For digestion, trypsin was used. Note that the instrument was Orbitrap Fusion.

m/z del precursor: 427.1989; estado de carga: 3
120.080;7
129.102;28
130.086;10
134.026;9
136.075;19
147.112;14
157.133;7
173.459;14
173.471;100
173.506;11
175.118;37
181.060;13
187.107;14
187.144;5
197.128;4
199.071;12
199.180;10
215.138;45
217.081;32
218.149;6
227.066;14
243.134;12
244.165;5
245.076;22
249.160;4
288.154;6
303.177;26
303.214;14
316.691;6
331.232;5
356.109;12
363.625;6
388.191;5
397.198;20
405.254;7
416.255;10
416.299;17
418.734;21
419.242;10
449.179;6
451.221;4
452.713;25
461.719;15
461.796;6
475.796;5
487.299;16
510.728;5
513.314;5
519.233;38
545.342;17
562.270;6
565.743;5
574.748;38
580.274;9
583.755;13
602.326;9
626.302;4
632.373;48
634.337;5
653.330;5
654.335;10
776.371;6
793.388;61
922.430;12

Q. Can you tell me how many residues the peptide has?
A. 10 residues.

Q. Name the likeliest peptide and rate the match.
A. LEDEC(+58.01)SELKR [confident]

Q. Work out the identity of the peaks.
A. 175.118 is y1; 199.071 is internal-SE-H2O; 215.138 is a2; 217.081 is internal-SE; 227.066 is internal-ED-H2O; 243.134 is b2; 245.076 is internal-ED; 303.214 is y2; 316.691 is y5^2; 388.191 is y6-H2O^2; 397.198 is y6^2; 416.299 is y3; 452.713 is y7-H2O^2; 461.719 is y7^2; 519.233 is y8^2; 545.342 is y4; 574.748 is y9-H2O^2; 583.755 is y9^2; 632.373 is y5; 793.388 is y6; 922.430 is y7

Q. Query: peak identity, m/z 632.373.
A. m/z 632.373, ion y5, the last 5 residues (SELKR), charge 1+.